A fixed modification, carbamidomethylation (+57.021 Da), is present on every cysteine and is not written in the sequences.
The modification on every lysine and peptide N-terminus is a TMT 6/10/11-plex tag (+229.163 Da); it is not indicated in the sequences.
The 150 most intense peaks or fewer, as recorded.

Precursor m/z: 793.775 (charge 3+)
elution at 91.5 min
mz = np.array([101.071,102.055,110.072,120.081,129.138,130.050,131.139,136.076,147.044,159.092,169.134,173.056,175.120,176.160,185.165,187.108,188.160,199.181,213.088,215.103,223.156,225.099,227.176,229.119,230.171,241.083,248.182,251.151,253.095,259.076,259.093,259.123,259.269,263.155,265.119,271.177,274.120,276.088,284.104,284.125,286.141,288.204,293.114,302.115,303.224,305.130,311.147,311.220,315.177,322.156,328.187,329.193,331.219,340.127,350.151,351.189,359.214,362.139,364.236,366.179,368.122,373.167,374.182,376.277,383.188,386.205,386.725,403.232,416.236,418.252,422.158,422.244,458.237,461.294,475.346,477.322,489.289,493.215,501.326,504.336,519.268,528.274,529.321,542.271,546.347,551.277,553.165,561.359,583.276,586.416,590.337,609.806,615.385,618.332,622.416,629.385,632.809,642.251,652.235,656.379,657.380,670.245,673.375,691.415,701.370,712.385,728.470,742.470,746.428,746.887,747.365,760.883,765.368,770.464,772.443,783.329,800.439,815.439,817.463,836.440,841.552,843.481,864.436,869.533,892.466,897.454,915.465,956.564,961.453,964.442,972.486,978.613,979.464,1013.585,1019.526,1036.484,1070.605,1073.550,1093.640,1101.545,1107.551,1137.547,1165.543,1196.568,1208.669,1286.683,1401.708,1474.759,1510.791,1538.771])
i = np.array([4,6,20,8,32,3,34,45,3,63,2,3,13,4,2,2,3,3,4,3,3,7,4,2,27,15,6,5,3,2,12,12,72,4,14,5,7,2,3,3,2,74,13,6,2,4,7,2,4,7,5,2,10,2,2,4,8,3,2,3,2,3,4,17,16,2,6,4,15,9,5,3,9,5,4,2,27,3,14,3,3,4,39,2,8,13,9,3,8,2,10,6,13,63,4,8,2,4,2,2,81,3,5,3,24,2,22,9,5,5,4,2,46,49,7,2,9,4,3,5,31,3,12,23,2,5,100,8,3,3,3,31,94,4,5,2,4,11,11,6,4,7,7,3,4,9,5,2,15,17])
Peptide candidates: {"EGIQLVSGGTDN(deam)HLILVDLR": 0.99}
Modifications: deamidation on N12
Formula: C101[13C]4H176N27[15N]O34
Theoretical neutral mass: 2378.3008 Da
Explained intensity: 39%
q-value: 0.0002
Protein's organism: Bacillus subtilis
Fragment ions:
101.071 imm Q
102.055 imm E
110.072 imm H
129.138 reporter
131.139 reporter
175.120 y1
230.171 intact tag
271.177 y2-NH3
288.204 y2
328.187 internal-LVD
329.193 internal-LVD isotope
331.219 a1
359.214 b1
364.236 internal-HLI
366.179 internal-N(deam)HL
368.122 internal-DN(deam)H
386.205 y3-NH3
403.232 y3
416.236 b2
477.322 internal-HLIL
501.326 a3
529.321 b3
615.385 y5
629.385 a4
657.380 b4
712.385 y13^2+
728.470 y6
742.470 a5
760.883 b13-H2O^2+
770.464 b5
841.552 y7
869.533 b6
956.564 b7
978.613 y8
1013.585 b8
1070.605 b9
1093.640 y9
1208.669 y10
1286.683 b11
1401.708 b12
1510.791 y14
1538.771 b13

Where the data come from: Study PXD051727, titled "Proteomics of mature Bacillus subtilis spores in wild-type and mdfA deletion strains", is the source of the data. The sample originates from Bacillus subtilis PY79. Sample details: strain: PY79; material: mature spores; extract: high pH reversed-phase peptide fraction; fraction: 3. Digest: trypsin. Instrument for these spectra: Orbitrap Fusion.